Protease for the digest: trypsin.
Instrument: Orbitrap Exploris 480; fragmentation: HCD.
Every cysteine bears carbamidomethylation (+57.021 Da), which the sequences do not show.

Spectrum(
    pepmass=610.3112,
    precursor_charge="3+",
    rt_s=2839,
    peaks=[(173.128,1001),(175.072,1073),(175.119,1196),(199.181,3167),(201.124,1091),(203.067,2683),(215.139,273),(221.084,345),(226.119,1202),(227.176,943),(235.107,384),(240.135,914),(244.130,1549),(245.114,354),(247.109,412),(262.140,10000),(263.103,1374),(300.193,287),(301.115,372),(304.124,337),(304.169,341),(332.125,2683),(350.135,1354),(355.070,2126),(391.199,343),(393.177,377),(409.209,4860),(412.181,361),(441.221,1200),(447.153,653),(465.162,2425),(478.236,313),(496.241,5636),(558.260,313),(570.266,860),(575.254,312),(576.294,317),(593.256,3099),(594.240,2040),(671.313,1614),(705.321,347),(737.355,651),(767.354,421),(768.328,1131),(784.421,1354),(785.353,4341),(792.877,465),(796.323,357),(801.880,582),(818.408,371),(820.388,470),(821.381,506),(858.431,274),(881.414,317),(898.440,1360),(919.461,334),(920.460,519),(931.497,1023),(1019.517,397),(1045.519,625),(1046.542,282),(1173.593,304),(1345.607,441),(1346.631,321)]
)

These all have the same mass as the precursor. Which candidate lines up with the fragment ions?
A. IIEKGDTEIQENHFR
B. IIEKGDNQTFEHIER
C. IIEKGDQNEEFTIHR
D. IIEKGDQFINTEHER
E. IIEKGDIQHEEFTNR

(D)

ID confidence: secure, 99%
Ion assignments:
175.119 → y1
199.181 → a2
227.176 → b2
301.115 → internal-GDQ
393.177 → y6 2+
441.221 → y3
570.266 → y4
671.313 → y5
737.355 → y12 2+
767.354 → y6-H2O
768.328 → y6-NH3
784.421 → b7
785.353 → y6
792.877 → y13-H2O 2+
801.880 → y13 2+
858.431 → y14 2+
881.414 → y7-NH3
898.440 → y7
931.497 → b8
1045.519 → y8
1345.607 → y11